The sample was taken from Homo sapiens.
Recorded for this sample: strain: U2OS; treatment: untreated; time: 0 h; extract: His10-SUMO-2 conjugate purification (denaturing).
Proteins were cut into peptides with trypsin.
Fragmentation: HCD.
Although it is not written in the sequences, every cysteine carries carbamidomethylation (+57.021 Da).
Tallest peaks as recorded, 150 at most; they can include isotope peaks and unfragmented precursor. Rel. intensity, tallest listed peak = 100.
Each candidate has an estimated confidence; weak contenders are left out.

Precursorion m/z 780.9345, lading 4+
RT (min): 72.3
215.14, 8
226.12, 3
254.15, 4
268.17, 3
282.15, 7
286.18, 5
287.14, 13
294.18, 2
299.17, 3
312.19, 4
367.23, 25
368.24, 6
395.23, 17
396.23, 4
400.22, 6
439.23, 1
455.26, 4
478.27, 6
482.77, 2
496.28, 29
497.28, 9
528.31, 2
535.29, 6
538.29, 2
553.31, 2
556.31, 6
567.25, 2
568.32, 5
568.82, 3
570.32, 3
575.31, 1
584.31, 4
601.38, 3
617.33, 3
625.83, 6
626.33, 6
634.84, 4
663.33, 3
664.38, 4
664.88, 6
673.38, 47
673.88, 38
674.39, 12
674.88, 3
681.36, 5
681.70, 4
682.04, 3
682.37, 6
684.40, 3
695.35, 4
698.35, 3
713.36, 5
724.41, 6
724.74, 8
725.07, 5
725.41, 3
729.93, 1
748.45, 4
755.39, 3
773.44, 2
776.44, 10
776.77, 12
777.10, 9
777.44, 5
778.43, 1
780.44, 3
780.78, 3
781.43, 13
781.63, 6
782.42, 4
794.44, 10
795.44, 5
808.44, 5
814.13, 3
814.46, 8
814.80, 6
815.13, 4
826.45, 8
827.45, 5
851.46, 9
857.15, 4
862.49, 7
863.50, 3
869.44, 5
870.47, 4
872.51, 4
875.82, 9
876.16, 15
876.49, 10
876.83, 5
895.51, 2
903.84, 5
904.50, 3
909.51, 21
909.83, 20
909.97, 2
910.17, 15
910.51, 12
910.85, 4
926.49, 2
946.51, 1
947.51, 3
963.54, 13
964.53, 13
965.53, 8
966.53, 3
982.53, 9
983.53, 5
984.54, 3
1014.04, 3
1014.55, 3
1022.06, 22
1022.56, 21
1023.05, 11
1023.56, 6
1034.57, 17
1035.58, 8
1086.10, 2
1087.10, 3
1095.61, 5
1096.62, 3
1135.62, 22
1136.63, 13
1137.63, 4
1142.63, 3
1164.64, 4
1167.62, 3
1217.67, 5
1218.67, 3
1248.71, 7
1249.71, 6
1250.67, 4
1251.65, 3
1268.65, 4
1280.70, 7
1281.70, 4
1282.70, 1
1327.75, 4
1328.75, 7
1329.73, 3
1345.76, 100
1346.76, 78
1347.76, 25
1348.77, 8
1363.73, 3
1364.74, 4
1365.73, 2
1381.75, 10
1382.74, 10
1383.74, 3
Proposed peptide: (pyro)-QVAITGQLGVKPQTGNSIPLTATNFRIQGK
Match probability: 0.99
Mods: cyclisation to pyroglutamate on the N-terminus
Formula: C138H230N40O42
Share of listed intensity explained: 72%
Taxon: Homo sapiens
Precursor neutral mass: 3119.709 Da
Stretches of unproven order: Q1-A3, P12-Q13, T14-N16, R26-K30
Assignments:
ion	m/z
internal-IT	215.14
internal-PQ	226.12
a3	254.15
internal-AIT-H2O	268.17
b3	282.15
internal-AIT	286.18
internal-TGQ	287.14
internal-PLT-H2O	294.18
internal-GQL	299.17
internal-PLT	312.19
a4	367.23
a4 isotope	368.24
b4	395.23
b4 isotope	396.23
internal-ITGQ	400.22
internal-KPQT	455.26
b5-H2O	478.27
b5	496.28
b5 isotope	497.28
b6-H2O	535.29
b6	553.31
y10 2+	568.32
y5	601.38
y12-H2O 2+	664.38
y12-NH3 2+	664.88
y12 2+	673.38
y12 2+ isotope	673.88
y12 2+ 2nd isotope	674.39
b7	681.36
y19 3+	681.70
y19 3+ isotope	682.04
y19 3+ 2nd isotope	682.37
y20 3+	724.41
y20 3+ isotope	724.74
y20 3+ 2nd isotope	725.07
y20 3+ 3rd isotope	725.41
y13 2+	729.93
y6	748.45
y14 2+	773.44
y22 3+	776.44
y22 3+ isotope	776.77
y22 3+ 2nd isotope	777.10
y22 3+ 3rd isotope	777.44
b8	794.44
b8 isotope	795.44
y23 3+	814.13
b9	851.46
y7	862.49
y7 isotope	863.50
y25 3+	875.82
y25 3+ isotope	876.16
y25 3+ 2nd isotope	876.49
y25 3+ 3rd isotope	876.83
y17 2+	909.51
y8-NH3	946.51
y8	963.54
y8 isotope	964.53
y8 2nd isotope	965.53
y8 3rd isotope	966.53
y19 2+	1022.06
y19 2+ isotope	1022.56
y19 2+ 2nd isotope	1023.05
y19 2+ 3rd isotope	1023.56
y9	1034.57
y9 isotope	1035.58
y20 2+	1086.10
y10	1135.62
y10 isotope	1136.63
y10 2nd isotope	1137.63
y11	1248.71
y11 isotope	1249.71
y12-H2O	1327.75
b26-H2O 2+	1329.73
y12	1345.76
y12 isotope	1346.76
y12 2nd isotope	1347.76
y12 3rd isotope	1348.77